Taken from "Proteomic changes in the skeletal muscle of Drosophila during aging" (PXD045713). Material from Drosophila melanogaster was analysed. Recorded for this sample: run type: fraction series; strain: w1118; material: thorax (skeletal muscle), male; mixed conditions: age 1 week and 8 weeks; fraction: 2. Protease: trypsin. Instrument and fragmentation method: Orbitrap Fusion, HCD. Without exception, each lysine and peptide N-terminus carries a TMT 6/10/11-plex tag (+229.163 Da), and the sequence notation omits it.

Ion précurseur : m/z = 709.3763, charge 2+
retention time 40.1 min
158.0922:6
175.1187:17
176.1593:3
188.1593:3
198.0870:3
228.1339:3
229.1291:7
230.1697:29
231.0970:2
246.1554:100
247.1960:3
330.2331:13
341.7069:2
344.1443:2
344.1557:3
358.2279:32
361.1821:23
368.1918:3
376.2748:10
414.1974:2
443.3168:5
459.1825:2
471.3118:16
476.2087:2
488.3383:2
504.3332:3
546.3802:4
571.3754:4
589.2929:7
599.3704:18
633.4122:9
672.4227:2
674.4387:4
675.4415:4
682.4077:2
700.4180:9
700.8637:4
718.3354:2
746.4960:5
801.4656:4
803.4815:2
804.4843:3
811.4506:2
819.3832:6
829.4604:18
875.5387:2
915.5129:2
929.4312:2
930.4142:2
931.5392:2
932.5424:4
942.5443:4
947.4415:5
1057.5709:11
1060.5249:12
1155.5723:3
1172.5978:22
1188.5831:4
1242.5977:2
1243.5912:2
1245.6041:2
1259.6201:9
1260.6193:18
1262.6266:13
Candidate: QLQTELDDAR
Assignment confidence: near certain
Other contenders: none
Modified residues: only the fixed ones
Elemental formula: C56[13C]4H101N16[15N]O22
Calculated mass: 1416.7412 Da
Precursor mass error: -2.2 ppm
Share of listed intensity explained: 76%
Bond coverage: 9 of 9
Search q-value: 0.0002
Observed mass: 1416.738 Da
Stretches of unproven order: none
Assigned peaks: 158.0922 = y1-NH3, 175.1187 = y1, 229.1291 = y2-NH3, 230.1697 = whole tag, 231.0970 = internal TE, 246.1554 = y2, 330.2331 = a1, 344.1443 = internal LDD, 344.1557 = y3-NH3, 358.2279 = b1, 361.1821 = y3, 443.3168 = a2, 459.1825 = y4-NH3, 471.3118 = b2, 476.2087 = y4, 571.3754 = a3, 589.2929 = y5, 599.3704 = b3, 672.4227 = a4, 682.4077 = b4-H2O, 700.4180 = b4, 700.8637 = precursor-NH3^2, 718.3354 = y6, 801.4656 = a5, 811.4506 = b5-H2O, 819.3832 = y7, 829.4604 = b5, 929.4312 = y8-H2O, 930.4142 = y8-NH3, 942.5443 = b6, 947.4415 = y8, 1057.5709 = b7, 1060.5249 = y9, 1155.5723 = b8-NH3, 1172.5978 = b8